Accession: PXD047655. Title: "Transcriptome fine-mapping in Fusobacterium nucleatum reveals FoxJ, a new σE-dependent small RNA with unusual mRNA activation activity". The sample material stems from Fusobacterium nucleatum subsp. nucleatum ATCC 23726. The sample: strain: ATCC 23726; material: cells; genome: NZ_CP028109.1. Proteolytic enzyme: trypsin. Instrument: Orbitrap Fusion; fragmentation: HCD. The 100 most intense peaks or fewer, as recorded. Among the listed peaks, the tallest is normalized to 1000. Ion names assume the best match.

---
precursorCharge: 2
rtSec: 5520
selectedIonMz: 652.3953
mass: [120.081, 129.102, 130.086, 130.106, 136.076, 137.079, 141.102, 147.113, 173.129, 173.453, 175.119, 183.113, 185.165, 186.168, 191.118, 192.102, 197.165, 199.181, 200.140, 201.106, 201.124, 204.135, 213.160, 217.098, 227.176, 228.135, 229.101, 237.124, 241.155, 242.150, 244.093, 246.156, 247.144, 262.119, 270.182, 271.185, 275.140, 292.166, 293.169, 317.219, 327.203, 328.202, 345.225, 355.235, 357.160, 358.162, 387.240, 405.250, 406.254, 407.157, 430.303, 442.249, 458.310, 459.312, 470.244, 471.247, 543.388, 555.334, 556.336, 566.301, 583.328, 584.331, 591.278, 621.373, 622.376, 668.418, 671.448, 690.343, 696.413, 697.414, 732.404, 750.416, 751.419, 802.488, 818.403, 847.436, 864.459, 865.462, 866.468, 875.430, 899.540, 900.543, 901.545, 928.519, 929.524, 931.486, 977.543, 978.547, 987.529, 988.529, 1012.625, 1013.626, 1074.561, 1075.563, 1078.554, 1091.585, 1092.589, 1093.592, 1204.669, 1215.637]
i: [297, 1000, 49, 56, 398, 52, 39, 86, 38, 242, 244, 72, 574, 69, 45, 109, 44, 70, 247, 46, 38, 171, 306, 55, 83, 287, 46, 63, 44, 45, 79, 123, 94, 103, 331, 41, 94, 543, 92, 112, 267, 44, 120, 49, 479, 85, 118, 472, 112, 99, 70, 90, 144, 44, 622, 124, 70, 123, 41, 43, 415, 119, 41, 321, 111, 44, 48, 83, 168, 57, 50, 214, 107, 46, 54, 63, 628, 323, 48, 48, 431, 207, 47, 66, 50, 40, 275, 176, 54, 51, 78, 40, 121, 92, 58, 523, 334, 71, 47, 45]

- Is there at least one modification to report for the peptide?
  No, none to report.

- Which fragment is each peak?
  147.113 [y1+ +K], 204.135 [y2+ +G], 317.219 [y3+ +I], 430.303 [y4+ +I], 543.388 [y5+ +L], 671.448 [y6+ +Q], 802.488 [y7+ +M], 899.540 [y8+ +P], 1012.625 [y9+ +I], 292.166 [b2+ +YK], 405.250 [b3+ +I], 129.102 [y1-H2O+], 130.086 [y1-NH3+], 275.140 [b2-NH3+], 387.240 [b3-H2O+], 355.235 [int(QLI)], 357.160 [int(PMQ)], 470.244 [int(IPMQ)], 583.328 [int(PMQLI)], 696.413 [int(PMQLII)], 136.076 [imm. Y], 130.106 [y1-H2O+ isotope], 137.079 [imm. Y isotope], 293.169 [b2+ isotope], 358.162 [int(PMQ) isotope], 406.254 [b3+ isotope], 471.247 [int(IPMQ) isotope], 584.331 [int(PMQLI) isotope], 697.414 [int(PMQLII) isotope], 900.543 [y8+ isotope], 901.545 [y8+ 2nd isotope], 1013.626 [y9+ isotope]

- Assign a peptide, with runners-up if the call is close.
  - YKIPMQLIIGK (confidence 0.99)
Probably co-isolated: VLNLNEYIVAR [z=2] - 175.119 [y1+], 213.160 [b2+], 246.156 [y2+], 327.203 [b3+], 345.225 [y3+], 458.310 [y4+], 621.373 [y5+], 750.416 [y6+], 864.459 [y7+], 977.543 [y8+], 1091.585 [y9+], 1204.669 [y10+]